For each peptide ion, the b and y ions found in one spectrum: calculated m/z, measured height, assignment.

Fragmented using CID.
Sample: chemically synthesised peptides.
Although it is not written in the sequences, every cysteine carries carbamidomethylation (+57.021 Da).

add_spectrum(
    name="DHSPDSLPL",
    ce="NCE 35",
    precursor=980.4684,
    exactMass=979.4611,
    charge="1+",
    mz=[340.125,342.239,429.271,437.178,544.298,552.205,639.237,641.350,728.383,752.321,849.374,865.441],
    intensity=[3,1,1,1,1,4,4,18,7,100,3,5],
    annotation=["b3","y3","y4","b4","y5","b5","b6","y6","y7","b7","b8","y8"]
)

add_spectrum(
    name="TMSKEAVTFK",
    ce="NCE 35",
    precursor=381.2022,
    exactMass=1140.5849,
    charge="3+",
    mz=[147.113,198.118,224.615,233.095,247.652,283.171,289.136,294.181,320.127,324.655,374.189,395.229,411.740,424.713,448.222,455.256,494.297,498.247,520.776,565.334,577.265,648.302,694.377,747.371,822.472,848.418,909.504],
    intensity=[1,2,1,12,1,1,1,2,1,3,2,13,1,1,2,100,5,5,30,3,1,3,4,1,1,1,1],
    annotation=["y1","y3++","b4++","b2","y4++","y5++","b5++","y2","b3","b6++","b7++","y3","y7++","b8++","b4","y8++","y4","b9++","y9++","y5","b5","b6","y6","b7","y7","b8","y8"]
)

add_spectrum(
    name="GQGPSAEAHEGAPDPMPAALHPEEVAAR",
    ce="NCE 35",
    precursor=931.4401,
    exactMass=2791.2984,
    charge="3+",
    mz=[317.193,340.162,386.203,416.262,418.188,427.194,454.733,498.231,511.220,511.275,545.304,546.739,546.793,582.312,595.265,627.273,630.838,652.779,674.347,696.359,698.310,701.305,744.885,766.825,771.400,802.398,815.352,835.369,850.870,850.925,886.389,886.443,908.458,914.954,942.931,964.412,979.475,1011.460,1021.433,1021.543,1048.005,1059.987,1083.523,1092.470,1092.580,1124.508,1148.045,1163.617,1183.563,1189.029,1189.523,1227.079,1238.563,1260.670,1274.082,1304.550,1309.601,1391.710,1401.603,1488.763,1532.643,1603.790,1629.696,1700.733,1700.842,1771.770,1771.880,1828.901,1884.854],
    intensity=[1,1,1,4,1,3,5,1,2,2,4,3,3,3,1,1,59,2,3,2,3,3,100,10,67,3,1,7,36,36,13,13,37,16,3,11,7,37,16,16,9,1,11,27,27,2,3,5,3,4,4,1,2,28,3,61,3,1,1,7,14,1,1,1,1,1,1,1,2],
    annotation=["y3","b4","y7++","y4","b9++","b5","y8++","b6","b11++","y9++","y5","b12++","y10++","y11++","b13++","b7","y12++","b14++","y6","y13++","b8","b15++","y14++","b16++","y7","y15++","b17++","b9","b18++","y16++","b19++","y17++","y8","y18++","b20++","b10","y19++","b21++","b11","y9","y20++","b22++","y21++","b12","y10","b23++","y22++","y11","y23++","b24++","b13","y24++","b25++","y12","b26++","b14","b27++","y13","b15","y14","b16","y15","b17","b18","y16","b19","y17","y18","b20"]
)

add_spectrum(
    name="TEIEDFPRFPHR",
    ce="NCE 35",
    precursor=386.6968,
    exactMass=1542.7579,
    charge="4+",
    mz=[137.082,156.593,175.119,186.105,205.119,231.098,238.138,270.489,312.178,319.512,344.182,356.704,357.854,400.868,405.230,409.231,438.563,457.223,473.224,478.764,481.577,494.740,536.278,556.299,568.275,588.251,600.799,657.341,685.330,712.400,735.320,988.473],
    intensity=[1,1,1,1,1,13,1,2,2,33,1,1,4,2,18,1,100,1,1,6,1,1,18,1,1,6,14,1,1,1,1,1],
    annotation=["y3+++","y2++","y1","y4+++","y3++","b2","y5+++","y6+++","y2","y7+++","b3","y5++","y8+++","y9+++","y6++","y3","y10+++","b11+++","b4","y7++","y11+++","b8++","y8++","y4","b9++","b5","y9++","y10++","b11++","y5","b6","b8"]
)

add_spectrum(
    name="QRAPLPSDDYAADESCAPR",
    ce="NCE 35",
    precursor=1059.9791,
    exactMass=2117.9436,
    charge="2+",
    mz=[343.209,356.204,453.257,490.743,503.239,566.341,570.243,572.275,590.271,627.756,643.312,663.394,685.270,700.826,719.314,728.786,750.426,765.347,777.312,834.341,865.453,882.381,905.378,917.899,924.397,972.923,976.415,980.480,995.950,1139.479,1143.543,1214.580,1254.505,1285.617,1369.532,1400.644,1456.564,1529.687,1553.617,1616.719,1666.701,1763.754,1834.791,1847.786,1944.839],
    intensity=[1,1,1,1,1,3,2,1,29,1,1,3,1,1,100,1,3,5,3,9,47,3,4,3,1,3,11,34,5,88,1,1,96,3,3,34,1,7,10,2,1,7,4,1,1],
    annotation=["y3","b3","b4","b9++","y4","b5","y10++","b10++","y5","y11++","b12++","b6","y12++","b13++","y6","y13++","b7","b14++","y14++","y7","b8","y16++","y8","y17++","b17++","b18++","y9","b9","y18++","y10","b10","b11","y11","b12","y12","b13","y13","b14","y14","b15","y15","y16","y17","b17","b18"]
)

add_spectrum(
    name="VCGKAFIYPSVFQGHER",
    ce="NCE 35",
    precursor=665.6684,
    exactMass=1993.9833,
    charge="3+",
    mz=[221.114,223.115,249.625,260.106,304.162,313.654,317.128,332.168,387.188,436.722,441.220,445.223,470.241,480.238,498.242,516.260,518.768,528.765,562.284,610.296,611.818,626.300,685.352,740.373,749.382,773.369,775.891,776.412,839.939,846.422,868.449,872.437,910.943,939.476,948.465,959.469,1036.528,1056.522,1123.560,1219.585,1222.629,1332.670,1369.697,1479.738,1497.756,1554.777],
    intensity=[1,1,1,6,4,3,2,3,13,8,6,5,6,5,34,6,4,100,12,35,8,32,2,10,4,58,17,41,4,8,48,13,13,57,10,16,1,41,3,2,4,1,1,1,1,1],
    annotation=["y3++","b4++","y4++","b2","y2","y5++","b3","b6++","y6++","y7++","y3","b4","b8++","y8++","y4","b5","b9++","y9++","b10++","y10++","b11++","y5","b12++","y12++","b13++","y6","y13++","b7","y14++","b15++","y15++","y7","b16++","b8","y16++","y8","b9","y9","b10","y10","b11","y11","b12","y12","b13","b14"]
)